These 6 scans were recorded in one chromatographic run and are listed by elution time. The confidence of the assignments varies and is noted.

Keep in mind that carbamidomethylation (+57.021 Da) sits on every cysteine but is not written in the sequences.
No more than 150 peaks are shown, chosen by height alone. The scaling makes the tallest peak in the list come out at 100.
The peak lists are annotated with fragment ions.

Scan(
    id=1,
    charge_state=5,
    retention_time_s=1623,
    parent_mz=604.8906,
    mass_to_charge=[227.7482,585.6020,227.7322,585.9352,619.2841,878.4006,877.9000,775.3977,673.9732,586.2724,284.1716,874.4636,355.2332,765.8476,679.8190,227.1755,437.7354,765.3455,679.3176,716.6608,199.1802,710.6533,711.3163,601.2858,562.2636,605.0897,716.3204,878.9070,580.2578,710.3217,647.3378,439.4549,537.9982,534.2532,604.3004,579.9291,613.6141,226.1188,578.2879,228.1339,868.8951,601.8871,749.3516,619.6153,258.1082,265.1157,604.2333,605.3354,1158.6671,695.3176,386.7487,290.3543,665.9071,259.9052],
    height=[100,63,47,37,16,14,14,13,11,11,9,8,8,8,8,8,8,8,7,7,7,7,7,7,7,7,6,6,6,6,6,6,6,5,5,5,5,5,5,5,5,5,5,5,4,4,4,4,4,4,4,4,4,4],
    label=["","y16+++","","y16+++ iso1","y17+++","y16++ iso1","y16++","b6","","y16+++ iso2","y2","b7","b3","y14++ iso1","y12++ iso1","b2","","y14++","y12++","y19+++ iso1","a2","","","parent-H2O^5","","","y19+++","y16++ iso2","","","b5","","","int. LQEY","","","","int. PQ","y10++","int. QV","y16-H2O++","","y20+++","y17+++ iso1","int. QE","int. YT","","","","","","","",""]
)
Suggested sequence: ILQEYQVQYTPQGDSDDGKENQTVHK 90%
Intensity explained: 54% | Neutral mass: 3019.417 Da | Order taken from the database: E4-Y5, Q8-Y9, P11-Q12, G13-D14, S15-D16, D17-V24, H25-K26

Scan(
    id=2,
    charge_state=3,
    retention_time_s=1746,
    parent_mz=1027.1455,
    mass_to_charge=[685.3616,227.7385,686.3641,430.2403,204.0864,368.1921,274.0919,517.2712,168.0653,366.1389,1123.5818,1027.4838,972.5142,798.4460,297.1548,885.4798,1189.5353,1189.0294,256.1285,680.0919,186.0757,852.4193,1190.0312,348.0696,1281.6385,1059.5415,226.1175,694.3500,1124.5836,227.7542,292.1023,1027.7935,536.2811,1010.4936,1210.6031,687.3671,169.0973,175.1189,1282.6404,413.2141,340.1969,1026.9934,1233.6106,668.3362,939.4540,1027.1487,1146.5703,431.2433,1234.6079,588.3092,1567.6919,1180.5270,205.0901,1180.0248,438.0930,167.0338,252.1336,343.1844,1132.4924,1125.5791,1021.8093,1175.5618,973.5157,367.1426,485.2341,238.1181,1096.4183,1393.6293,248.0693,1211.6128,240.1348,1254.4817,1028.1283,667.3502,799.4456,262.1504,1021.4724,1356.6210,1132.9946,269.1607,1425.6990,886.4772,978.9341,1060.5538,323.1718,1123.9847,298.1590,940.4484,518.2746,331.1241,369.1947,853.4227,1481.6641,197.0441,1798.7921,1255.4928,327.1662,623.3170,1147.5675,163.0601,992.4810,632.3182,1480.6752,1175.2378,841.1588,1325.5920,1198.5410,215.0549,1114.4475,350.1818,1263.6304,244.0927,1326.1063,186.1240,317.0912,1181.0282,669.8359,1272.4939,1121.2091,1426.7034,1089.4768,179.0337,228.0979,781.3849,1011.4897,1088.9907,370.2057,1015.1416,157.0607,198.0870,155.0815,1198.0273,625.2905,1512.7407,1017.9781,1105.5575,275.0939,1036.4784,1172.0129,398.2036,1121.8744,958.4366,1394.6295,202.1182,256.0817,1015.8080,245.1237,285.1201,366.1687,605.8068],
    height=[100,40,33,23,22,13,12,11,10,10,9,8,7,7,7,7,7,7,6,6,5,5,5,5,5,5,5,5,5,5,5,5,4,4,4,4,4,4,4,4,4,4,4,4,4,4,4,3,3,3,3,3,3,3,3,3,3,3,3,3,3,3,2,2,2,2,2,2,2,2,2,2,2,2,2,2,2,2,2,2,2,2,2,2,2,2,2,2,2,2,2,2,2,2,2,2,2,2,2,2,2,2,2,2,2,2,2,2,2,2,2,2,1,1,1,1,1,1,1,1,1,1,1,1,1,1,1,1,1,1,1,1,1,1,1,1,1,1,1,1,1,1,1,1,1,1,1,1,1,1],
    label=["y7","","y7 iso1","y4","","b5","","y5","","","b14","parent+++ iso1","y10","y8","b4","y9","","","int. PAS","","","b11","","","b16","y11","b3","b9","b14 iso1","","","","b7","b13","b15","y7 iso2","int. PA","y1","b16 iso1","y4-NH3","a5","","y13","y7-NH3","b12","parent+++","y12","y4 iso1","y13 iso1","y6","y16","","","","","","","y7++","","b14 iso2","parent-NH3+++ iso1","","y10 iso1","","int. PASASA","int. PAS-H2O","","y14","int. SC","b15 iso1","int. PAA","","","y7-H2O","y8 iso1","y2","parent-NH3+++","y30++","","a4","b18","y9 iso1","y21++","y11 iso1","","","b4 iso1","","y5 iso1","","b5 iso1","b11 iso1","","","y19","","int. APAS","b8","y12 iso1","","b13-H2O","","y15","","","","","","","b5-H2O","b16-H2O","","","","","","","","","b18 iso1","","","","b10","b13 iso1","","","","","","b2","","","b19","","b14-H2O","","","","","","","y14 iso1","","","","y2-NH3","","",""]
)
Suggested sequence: GPAAAPASASASALSAGSSSSCSSSSSLPASPASR 99%
Intensity explained: 62% | Neutral mass: 3078.415 Da | Order taken from the database: G1-P2, P6-A7, G17-S18, P32-A33

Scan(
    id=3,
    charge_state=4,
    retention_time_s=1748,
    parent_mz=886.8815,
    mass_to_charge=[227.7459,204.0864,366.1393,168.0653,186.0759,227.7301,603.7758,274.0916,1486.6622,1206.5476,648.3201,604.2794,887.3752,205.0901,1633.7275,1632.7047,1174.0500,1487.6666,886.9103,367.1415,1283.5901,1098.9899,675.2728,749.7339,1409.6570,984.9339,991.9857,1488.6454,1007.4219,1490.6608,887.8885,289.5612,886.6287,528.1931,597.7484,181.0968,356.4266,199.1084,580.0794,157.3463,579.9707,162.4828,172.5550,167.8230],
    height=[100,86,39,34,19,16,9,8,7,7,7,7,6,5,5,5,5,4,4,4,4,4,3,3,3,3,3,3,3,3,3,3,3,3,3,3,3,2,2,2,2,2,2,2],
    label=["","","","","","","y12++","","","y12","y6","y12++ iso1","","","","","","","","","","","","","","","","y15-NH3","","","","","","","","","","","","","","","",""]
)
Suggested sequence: TNDSTEQNVSDGTPMPDSYPTTPSSTDAPTSESK 60%; something else 40%
Neutral mass: 3543.497 Da

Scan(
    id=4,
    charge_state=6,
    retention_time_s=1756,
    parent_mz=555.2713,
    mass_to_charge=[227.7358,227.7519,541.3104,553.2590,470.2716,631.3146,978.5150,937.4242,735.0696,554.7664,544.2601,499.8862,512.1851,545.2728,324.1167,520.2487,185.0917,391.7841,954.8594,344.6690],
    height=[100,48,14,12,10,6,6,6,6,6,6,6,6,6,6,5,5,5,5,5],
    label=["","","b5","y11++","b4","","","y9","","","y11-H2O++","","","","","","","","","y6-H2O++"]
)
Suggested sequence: RLAEAPSCSVSISHVGPIADSSPAGSSSQSQEK 60%; something else 40%
Neutral mass: 3325.584 Da

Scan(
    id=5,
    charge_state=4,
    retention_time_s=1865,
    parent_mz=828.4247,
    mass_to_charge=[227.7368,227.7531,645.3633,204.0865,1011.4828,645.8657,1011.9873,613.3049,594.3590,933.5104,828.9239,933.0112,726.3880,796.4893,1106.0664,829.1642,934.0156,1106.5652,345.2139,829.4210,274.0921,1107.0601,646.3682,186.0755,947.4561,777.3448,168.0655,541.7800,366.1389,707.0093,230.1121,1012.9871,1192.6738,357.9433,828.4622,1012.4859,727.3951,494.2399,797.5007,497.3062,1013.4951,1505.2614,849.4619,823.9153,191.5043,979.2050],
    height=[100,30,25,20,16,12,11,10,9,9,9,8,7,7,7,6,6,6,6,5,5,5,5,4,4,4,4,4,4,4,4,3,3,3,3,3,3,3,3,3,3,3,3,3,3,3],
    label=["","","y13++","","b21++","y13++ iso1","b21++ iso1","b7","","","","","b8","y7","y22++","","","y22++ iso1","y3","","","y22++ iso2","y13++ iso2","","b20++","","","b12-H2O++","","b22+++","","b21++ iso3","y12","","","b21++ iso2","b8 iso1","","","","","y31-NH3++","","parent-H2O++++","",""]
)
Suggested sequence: RGAAAADLLSSSPESQHGGTQPPGGGQPLLQPTK 60%; something else 40%
Neutral mass: 3309.670 Da

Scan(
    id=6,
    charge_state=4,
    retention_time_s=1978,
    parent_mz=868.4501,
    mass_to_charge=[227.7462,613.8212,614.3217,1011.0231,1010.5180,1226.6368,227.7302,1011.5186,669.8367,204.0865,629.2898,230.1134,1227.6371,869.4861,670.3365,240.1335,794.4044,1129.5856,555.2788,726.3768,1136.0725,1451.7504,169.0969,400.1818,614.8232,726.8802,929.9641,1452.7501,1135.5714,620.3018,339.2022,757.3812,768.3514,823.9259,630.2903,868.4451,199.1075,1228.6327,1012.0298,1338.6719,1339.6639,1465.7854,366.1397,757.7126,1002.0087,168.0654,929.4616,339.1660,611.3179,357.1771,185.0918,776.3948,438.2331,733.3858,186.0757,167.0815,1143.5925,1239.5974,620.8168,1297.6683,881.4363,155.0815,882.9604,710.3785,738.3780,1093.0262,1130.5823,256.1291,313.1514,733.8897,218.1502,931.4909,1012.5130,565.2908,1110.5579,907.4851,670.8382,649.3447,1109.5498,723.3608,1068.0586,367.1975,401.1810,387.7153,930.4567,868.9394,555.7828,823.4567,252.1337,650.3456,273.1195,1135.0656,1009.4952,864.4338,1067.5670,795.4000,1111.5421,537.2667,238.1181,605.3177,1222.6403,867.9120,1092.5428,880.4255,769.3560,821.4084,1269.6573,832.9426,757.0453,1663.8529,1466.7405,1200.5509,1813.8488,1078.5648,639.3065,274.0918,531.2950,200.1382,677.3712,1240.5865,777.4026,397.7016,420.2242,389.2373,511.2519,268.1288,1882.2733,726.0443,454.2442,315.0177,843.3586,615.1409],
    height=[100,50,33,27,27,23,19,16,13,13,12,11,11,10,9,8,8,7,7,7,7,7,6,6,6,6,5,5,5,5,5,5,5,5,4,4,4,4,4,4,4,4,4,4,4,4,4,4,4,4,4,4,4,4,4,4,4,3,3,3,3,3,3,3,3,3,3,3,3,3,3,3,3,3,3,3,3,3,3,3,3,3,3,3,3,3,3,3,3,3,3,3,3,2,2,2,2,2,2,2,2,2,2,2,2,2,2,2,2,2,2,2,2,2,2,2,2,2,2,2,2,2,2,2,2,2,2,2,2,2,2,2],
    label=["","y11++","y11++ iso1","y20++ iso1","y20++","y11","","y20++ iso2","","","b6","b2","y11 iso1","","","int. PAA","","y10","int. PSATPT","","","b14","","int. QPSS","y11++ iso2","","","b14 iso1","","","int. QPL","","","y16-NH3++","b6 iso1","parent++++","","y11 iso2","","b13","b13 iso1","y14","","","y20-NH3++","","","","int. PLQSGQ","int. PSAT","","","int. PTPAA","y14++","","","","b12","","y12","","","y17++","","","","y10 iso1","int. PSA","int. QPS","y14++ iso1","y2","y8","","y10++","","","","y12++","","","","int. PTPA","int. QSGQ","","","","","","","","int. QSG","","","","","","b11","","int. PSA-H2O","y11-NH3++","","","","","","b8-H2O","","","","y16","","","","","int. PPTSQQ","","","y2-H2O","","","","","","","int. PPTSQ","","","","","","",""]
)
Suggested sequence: TQPSSQPLQSGQVLPSATPTPAAPPTSQQELQAK 90%
Intensity explained: 48% | Neutral mass: 3469.771 Da | Order taken from the database: T1-Q2, P3-Q6, P7-G11, P15-A17, P19-T20, P21-A22, P25-T26, S27-Q32, A33-K34

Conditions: Protein digestion was performed with trypsin. Which fragmentation method? HCD.